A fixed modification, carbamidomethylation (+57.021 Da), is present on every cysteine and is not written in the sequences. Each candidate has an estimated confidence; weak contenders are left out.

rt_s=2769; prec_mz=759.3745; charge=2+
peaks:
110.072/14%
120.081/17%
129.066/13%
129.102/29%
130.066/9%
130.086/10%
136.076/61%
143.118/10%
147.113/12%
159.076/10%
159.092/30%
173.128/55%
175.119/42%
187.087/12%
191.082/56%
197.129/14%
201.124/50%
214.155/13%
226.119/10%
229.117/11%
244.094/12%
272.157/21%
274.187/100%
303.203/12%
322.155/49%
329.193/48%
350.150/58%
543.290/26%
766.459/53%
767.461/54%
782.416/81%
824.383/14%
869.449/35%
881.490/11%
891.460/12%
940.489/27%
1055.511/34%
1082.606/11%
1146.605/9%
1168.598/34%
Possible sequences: {"YWLDASPAAPGDVR": 0.99}
Molecular formula: C69H100N18O21
Intensity explained: 56%
Backbone bonds with an ion: 8 of 13
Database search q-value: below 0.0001
Residues the ladder does not order: Y1-W2, P7-A9, P10-D12
Peaks accounted for:
  175.119 y1
  274.187 y2
  543.290 y5
  782.416 y8
  869.449 y9
  940.489 y10
  1055.511 y11
  1168.598 y12
  350.150 b2
  322.155 a2
  159.076 int(AS)
  201.124 int(LD-CO)
  226.119 int(APG)
  229.117 int(LD)
  136.076 immonium Y
  159.092 immonium W

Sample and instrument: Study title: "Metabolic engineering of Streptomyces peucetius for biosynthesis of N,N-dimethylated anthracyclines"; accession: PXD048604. Material from Streptomyces peucetius subsp. caesius was analysed. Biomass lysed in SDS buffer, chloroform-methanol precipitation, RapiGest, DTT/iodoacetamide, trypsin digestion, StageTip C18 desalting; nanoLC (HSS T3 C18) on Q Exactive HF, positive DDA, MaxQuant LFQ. The protease used was trypsin. Instrument used: Q Exactive HF. Fragmentation used: HCD.